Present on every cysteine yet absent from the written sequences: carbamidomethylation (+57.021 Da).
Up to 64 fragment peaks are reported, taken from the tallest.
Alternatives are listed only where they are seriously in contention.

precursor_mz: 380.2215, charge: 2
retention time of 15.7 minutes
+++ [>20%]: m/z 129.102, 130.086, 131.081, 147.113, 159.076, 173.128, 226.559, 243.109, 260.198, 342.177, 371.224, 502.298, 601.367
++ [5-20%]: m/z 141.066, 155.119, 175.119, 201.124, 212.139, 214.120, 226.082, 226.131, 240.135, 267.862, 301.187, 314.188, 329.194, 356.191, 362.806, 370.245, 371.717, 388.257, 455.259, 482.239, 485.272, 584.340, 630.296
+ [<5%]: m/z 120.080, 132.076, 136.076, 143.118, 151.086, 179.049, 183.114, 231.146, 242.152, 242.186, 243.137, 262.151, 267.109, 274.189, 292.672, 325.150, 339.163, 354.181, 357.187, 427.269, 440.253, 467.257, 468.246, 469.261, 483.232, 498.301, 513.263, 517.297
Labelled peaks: {"y1 +K": 147.113, "y2 +L": 260.198, "y3 +Q": 388.257, "y4 +N": 502.298, "y5 +V": 601.367, "y5^2": 301.187, "b2 +GT": 159.076, "y1-H2O": 129.102, "y1-NH3": 130.086, "y2-H2O": 242.186, "y3-H2O": 370.245, "y4-NH3": 485.272, "y4-NH3^2": 243.137, "y5-NH3": 584.340, "y5-NH3^2": 292.672, "b2-H2O": 141.066, "b3-H2O": 240.135, "b4-H2O": 354.181, "b5-H2O": 482.239, "a2": 131.081, "TV-CO internal": 173.128, "TV-H2O internal": 183.114, "TV internal": 201.124, "VN internal": 214.120, "QL internal": 242.152, "NQ internal": 243.109, "VNQ internal": 342.177, "NQL internal": 356.191, "VNQL internal": 455.259}
Peptide candidates: {"GTVNQLK": "99%"}
Precursor mass error: -0.3 ppm
Intensity explained: 75%
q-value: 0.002
From protein: GLUG domain-containing protein (CBS1_07545, A0ABX5QT97)
Location: 427-433
Neutral mass: 758.428 Da
Order not fixed by the main ion series: G1-T2

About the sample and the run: Taxonomy: Fervidobacterium changbaicum. Conditions of this sample: strain: CBS-1; genome: CP026721. enzyme=trypsin. Acquired on Orbitrap Exploris 480.